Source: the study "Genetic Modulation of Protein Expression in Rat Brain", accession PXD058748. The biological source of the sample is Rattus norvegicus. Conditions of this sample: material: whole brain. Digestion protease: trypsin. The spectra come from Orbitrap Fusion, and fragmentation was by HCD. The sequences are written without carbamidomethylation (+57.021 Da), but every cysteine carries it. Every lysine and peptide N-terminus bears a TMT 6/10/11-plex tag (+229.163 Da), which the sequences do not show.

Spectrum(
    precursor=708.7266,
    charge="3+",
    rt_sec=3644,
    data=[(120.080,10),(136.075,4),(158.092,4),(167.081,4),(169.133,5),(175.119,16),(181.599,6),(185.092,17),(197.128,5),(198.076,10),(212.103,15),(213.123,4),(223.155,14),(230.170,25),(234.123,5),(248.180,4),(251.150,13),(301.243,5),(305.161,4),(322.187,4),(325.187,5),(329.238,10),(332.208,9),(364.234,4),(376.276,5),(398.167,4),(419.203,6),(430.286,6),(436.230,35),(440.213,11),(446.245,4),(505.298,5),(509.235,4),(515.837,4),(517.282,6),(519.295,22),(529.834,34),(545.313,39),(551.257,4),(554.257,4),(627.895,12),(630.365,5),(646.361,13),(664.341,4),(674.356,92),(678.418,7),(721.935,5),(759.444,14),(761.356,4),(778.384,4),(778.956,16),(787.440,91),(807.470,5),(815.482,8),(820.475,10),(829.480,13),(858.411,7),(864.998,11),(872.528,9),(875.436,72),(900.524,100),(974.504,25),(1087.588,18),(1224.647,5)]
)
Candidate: VTDEILHLVPNIDNFR
Chance of being right: 99%
Mods: only the fixed ones | Molecular formula: C93[13C]4H155N24[15N]O28 | Calculated monoisotopic mass: 2123.1578 Da | Mass error: +0.1 ppm | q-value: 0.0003
What each peak is:
120.08  immonium F
158.09  y1-NH3
169.13  int VP-CO
175.12  y1
197.13  int VP
212.10  int PN
223.16  int LH-CO
230.17  cleaved tag
251.15  int LH
301.24  a1
305.16  y2-NH3
322.19  y2
325.19  int PNI
329.24  b1
364.23  int ILH
419.20  y3-NH3
430.29  b2
436.23  y3
440.21  int PNID
519.30  b7(2+)
545.31  b3
551.26  y4
554.26  int PNIDN
646.36  a4
664.34  y5
674.36  b4
759.44  a5
761.36  y6-NH3
778.38  y6
787.44  b5
858.41  y7-NH3
872.53  a6
875.44  y7
900.52  b6
974.50  y8
1087.59  y9
1224.65  y10